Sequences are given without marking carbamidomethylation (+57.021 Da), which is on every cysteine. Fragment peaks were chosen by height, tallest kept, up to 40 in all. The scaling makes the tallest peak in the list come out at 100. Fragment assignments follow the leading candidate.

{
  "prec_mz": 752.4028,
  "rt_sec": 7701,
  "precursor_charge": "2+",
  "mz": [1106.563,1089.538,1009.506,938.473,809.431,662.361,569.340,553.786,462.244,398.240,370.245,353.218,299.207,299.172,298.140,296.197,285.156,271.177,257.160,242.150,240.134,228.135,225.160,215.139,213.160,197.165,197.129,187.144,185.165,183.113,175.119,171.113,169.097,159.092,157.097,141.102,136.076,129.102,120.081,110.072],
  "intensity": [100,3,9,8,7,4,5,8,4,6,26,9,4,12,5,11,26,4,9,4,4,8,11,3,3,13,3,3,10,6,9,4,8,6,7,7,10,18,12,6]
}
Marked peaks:
* 175.119 = y(1)
* 462.244 = y(3)
* 662.361 = y(5)
* 809.431 = y(6)
* 938.473 = y(7)
* 1009.506 = y(8)
* 1106.563 = y(9)
* 553.786 = y(9)^2
* 157.097 = b(2)
* 228.135 = b(3)
* 285.156 = b(4)
* 398.240 = b(5)
* 1089.538 = y(9)-NH3
* 129.102 = a(2)
* 257.160 = a(4)
* 370.245 = a(5)
* 141.102 = int PA-CO
* 169.097 = int PA
* 171.113 = int VA
* 242.150 = int AGI
* 298.140 = int PAE
* 120.081 = F immonium
* 159.092 = W immonium
ID: GVAGIPAEFSIWTR
Est. probability: 0.99
PTMs: none
Molecular formula: C70H106N18O19
Monoisotopic mass: 1502.7882 Da
Precursor error: +1.9 ppm
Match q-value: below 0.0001
Species: Dicentrarchus labrax
Precursor neutral mass: 1502.791 Da

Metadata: The sample material stems from Dicentrarchus labrax. Experimental condition: material: liver; time: 85 days of feeding. Proteolysis was carried out with trypsin. Measurements were performed with Q Exactive as the instrument.